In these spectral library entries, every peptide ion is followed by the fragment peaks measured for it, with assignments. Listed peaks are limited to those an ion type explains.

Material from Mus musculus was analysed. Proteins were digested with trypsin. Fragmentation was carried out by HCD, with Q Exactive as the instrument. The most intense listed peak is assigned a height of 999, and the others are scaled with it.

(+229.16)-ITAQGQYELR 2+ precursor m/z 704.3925
101.071	68	Q immonium
102.055	44	E immonium
112.087	52	R-NH3 immonium
136.075	286	Y immonium
158.092	150	y1-NH3
175.119	569	y1
186.087	95	internal-QG
230.170	999	tag ion
271.176	141	y2-NH3
288.202	582	y2
293.112	91	internal-YE
314.146	34	internal-QGQ
315.259	316	a1
343.254	311	b1
349.149	28	internal-GQY
416.306	29	a2
426.291	27	b2-H2O
444.301	189	b2
487.344	36	a3
515.338	195	b3
563.281	40	y4-NH3
580.308	35	y4
615.402	44	a4
643.396	210	b4
695.387	45	precursor-H2O(2+)
695.878	36	precursor-NH3(2+)
700.418	113	b5
765.387	110	y6
800.481	72	a6
828.476	334	b6
876.420	37	y7-NH3
893.447	74	y7
963.545	45	a7
964.482	148	y8
991.539	106	b7
1065.530	474	y9
1092.587	45	a8
1120.581	194	b8
Estimated probability: 99%